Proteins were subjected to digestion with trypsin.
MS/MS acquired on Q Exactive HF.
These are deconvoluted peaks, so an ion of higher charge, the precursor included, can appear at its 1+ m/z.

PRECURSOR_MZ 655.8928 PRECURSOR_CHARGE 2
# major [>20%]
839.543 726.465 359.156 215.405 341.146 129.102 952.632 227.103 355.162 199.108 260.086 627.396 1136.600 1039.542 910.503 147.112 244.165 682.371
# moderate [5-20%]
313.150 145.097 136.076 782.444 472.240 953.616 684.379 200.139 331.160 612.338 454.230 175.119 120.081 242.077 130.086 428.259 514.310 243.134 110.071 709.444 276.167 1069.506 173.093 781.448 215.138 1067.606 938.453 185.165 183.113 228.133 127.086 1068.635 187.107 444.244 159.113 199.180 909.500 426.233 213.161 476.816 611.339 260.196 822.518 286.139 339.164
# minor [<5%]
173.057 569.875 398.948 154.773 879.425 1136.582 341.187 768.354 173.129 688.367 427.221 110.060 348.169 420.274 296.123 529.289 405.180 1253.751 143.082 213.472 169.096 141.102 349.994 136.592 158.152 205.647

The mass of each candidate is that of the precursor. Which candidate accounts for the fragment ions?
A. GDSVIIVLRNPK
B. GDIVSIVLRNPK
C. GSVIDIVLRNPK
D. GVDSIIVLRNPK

The answer is GDSVIIVLRNPK, option A.

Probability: 0.99
Fragment assignments:
129.102	y_1-H2O
130.086	y_1-NH3
147.112	y_1
159.113	int SV-CO
169.096	int SV-H2O
173.057	b_2
185.165	int VI-CO
187.107	int SV
213.161	int VI
242.077	b_3-H2O
244.165	y_2
260.086	b_3
331.160	a_4
341.146	b_4-H2O
341.187	y_3-NH3
359.156	b_4
420.274	y_7++
444.244	a_5
454.230	b_5-H2O
472.240	b_5
476.816	y_8++
514.310	y_4
569.875	y_10++
627.396	y_5
709.444	y_6-NH3
726.465	y_6
822.518	y_7-NH3
839.543	y_7
952.632	y_8
1067.606	b_10
1253.751	y_11